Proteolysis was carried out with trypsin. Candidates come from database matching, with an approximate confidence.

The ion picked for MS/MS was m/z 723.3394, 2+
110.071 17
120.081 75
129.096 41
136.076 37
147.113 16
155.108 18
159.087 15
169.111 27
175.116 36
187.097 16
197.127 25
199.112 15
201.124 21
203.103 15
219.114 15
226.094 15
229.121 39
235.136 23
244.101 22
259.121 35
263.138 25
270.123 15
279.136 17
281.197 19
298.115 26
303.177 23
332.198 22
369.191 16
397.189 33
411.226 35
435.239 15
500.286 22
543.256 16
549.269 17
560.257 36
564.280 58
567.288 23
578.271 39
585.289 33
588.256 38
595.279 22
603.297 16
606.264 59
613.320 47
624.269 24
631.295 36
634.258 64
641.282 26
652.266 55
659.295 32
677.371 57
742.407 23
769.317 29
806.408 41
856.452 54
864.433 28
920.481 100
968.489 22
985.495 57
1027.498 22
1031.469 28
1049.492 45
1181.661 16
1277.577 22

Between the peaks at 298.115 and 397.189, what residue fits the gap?
Here the gap is 99.074, a match for valine (V) with its residue mass of 99.068.

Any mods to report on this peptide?
Yes, the following: cyclisation to pyroglutamate on the N-terminus and oxidation on M9.

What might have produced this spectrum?
[Gln->pyro-Glu]-QWVENEIEM[Oxidation]LR (99%)

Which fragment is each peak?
[(564.280, "y4"), (677.371, "y5"), (985.495, "y8-CH4SO"), (856.452, "y7-CH4SO"), (1049.492, "y8"), (806.408, "y6"), (175.116, "y1"), (397.189, "b3"), (769.317, "b6"), (1031.469, "y8-H2O"), (298.115, "b2"), (742.407, "y6-CH4SO"), (500.286, "y4-CH4SO"), (369.191, "a3"), (435.239, "y3"), (270.123, "a2")]

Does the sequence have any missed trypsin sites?
Zero.

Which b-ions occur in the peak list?
b2, b3 and b6.

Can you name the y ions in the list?
y1, y3, y4, y5, y6 and y8.